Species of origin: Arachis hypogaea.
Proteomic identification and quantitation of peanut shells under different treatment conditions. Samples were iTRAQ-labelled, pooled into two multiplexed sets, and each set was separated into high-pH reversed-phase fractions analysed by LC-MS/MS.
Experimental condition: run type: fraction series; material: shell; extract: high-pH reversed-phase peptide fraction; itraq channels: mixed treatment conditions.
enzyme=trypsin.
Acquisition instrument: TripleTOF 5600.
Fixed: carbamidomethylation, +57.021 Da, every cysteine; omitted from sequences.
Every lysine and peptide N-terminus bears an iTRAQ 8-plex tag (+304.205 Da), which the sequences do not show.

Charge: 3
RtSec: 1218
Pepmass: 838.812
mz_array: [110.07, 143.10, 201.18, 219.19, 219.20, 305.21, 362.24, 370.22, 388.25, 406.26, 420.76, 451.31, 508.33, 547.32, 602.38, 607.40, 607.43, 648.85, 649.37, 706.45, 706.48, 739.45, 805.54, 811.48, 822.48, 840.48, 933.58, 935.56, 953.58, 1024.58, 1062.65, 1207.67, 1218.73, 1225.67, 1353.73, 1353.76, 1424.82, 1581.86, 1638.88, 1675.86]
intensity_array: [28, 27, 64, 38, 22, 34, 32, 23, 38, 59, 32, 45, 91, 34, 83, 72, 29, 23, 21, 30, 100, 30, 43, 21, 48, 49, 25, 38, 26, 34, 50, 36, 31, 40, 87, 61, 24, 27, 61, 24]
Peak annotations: 451.31 (y1 +K); 508.33 (y2 +G); 607.40 (y3 +V); 706.48 (y4 +V); 805.54 (y5 +V); 1062.65 (y8 +EGA); 1218.73 (y10 +GV); 406.26 (b1 +T); 602.38 (b3 +PV); 739.45 (b4 +H); 370.22 (b4²⁺); 840.48 (b5 +T); 953.58 (b6 +I); 1225.67 (b9 +ASN); 1353.73 (b11 +AG); 1581.86 (b13 +VE); 1638.88 (b14 +G); 822.48 (b5-H2O); 935.56 (b6-H2O); 547.32 (b8-H2O²⁺); 1207.67 (b9-H2O); 110.07 (H immonium); 305.21 (whole tag)
Candidates, best first:
1. TPVHTIASNAGVEGAVVVGK [99%]
Mods: only the fixed ones | Matched intensity: 68% | Backbone bonds with an ion: 16 of 19 | Precursor neutral mass: 2513.414 Da | Order taken from the database: P2-V3, A7-N9